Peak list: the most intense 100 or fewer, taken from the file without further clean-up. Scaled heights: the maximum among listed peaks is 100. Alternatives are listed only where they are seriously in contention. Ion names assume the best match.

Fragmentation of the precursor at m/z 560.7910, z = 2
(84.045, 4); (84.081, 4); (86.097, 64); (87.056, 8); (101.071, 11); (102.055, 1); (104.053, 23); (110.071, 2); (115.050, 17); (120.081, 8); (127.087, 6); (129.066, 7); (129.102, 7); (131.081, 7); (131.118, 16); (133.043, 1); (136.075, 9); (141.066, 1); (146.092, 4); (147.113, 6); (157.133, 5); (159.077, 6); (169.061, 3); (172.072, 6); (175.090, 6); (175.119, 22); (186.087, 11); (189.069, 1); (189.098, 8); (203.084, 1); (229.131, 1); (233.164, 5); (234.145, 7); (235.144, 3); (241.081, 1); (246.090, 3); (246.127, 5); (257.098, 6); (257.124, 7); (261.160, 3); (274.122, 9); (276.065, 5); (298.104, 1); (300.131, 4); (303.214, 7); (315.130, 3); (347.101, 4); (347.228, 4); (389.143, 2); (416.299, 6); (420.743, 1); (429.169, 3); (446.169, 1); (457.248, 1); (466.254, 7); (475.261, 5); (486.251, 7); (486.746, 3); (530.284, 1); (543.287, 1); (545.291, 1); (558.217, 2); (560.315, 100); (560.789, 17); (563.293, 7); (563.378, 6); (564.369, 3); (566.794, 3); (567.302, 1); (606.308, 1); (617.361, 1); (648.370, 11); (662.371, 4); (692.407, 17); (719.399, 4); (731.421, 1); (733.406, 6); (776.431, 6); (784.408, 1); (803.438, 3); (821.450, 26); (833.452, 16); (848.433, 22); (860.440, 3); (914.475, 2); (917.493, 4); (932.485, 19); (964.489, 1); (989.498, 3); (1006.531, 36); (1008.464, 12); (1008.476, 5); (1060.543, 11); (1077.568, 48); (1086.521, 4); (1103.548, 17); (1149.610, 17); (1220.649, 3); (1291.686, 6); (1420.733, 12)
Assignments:
y1: 175.119
y2: 303.214
y3: 416.299
y5: 692.407
y6: 821.450
y7^2+: 475.261
y8: 1006.531
b1: 115.050
b2: 172.072
b3: 300.131
b4: 429.169
b5: 558.217
y6-H2O: 803.438
y7-NH3: 932.485
y7-H2O^2+: 466.254
y8-NH3: 989.498
a1: 87.056
prec^2+: 560.789
internal GQE: 315.130
immonium E-H2O: 84.045
immonium K-NH3: 84.081
immonium L/I: 86.097
immonium Q: 101.071
immonium E: 102.055
immonium F: 120.081
Candidates, best first:
1. [Carbamyl]-AGQEEFLKR, 85%
Modified residues: carbamylation on the N-terminus; Matched intensity: 35%; Bond coverage: 8 of 8; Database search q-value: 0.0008; Measured neutral mass: 1119.567 Da; Order not shown by the fragments: none

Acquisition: The sample was prepared from Nematostella vectensis. Protease used: trypsin. Instrument for these spectra: Q Exactive. The software merged each recognised isotope cluster into one peak at charge 1.